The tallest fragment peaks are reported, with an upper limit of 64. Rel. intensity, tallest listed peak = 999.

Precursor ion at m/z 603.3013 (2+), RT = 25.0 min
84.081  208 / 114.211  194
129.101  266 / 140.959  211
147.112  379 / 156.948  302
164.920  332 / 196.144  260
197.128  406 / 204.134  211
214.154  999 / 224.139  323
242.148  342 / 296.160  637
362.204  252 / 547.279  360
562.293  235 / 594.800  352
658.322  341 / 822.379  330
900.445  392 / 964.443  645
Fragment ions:
147.112 y_1 +K
204.134 y_2 +G
362.204 y_4 +GT
547.279 y_6 +GQ
822.379 y_8 +M(+15.99)Q
964.443 y_10 +AA
242.148 b_2 +QL
129.101 y_1-18
658.322 y_7-17
900.445 y_10-64
224.139 b_2-18
296.160 b_3-17
214.154 a_2
84.081 imm K-17
Leading candidate: QLAAM(+15.99)QGQGTGK
Match probability: 99%
Molecular formula: C48H84N16O18S; Calculated mass: 1204.5870 Da; Precursor mass error: +0.9 ppm; Cleavages seen: 6 of 11; Protein match: Golgi to ER traffic protein 2 (GET2, P40056); Position in protein: 83-94; Organism: Saccharomyces cerevisiae; Precursor neutral mass: 1204.588 Da

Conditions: The biological material was derived from Saccharomyces cerevisiae. Digestion of the proteins employed trypsin. Instrument = Q Exactive.